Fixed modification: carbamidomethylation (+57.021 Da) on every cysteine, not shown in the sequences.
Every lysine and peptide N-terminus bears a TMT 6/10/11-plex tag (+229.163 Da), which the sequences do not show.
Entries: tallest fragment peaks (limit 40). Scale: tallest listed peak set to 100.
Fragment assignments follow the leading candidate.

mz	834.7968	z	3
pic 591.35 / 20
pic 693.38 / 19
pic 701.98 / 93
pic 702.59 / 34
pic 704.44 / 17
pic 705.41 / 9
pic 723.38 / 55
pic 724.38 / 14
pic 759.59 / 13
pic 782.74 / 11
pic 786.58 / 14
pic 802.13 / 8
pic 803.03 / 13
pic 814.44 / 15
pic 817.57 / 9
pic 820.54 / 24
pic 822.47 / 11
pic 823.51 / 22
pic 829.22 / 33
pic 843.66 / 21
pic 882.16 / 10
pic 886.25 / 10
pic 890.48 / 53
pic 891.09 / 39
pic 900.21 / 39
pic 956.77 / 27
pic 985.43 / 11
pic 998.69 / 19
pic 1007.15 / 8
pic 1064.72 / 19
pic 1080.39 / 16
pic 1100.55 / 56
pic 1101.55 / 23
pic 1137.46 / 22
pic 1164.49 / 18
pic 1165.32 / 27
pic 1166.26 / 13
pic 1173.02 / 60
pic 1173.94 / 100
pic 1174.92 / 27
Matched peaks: 591.35 = y3+, 701.98 = y8++, 704.44 = y4+, 705.41 = y4+ M+1, 723.38 = b4+, 724.38 = b4+ M+1, 759.59 = y9++, 786.58 = b9++, 817.57 = y5+, 822.47 = b5+, 829.22 = precursor-H2O+++, 843.66 = b10++, 890.48 = y11++, 900.21 = b11++, 956.77 = b12++, 985.43 = b6+, 1007.15 = b13++, 1080.39 = y14++, 1100.55 = b7+, 1101.55 = b7+ M+1
Likeliest peptide: NYTDVYDKNNLLTNK (prob. 0.99)
PTMs: only the fixed ones | Molecular formula: C103[13C]12H183N24[15N]3O34 | Share of listed intensity explained: 51% | Backbone bonds with an ion: 10 of 14 | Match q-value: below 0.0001 | Taxon: Rattus norvegicus

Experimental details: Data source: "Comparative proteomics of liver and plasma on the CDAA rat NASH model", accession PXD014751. Sample source (organism): Rattus norvegicus. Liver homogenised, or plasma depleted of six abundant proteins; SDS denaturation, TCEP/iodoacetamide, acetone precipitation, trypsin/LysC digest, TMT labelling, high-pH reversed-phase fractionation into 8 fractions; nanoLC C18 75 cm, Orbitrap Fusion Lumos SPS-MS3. Digestion of the proteins employed trypsin. Spectra were recorded on Orbitrap Fusion Lumos using CID fragmentation. MS2 resolution: low (0.5 m/z tolerance).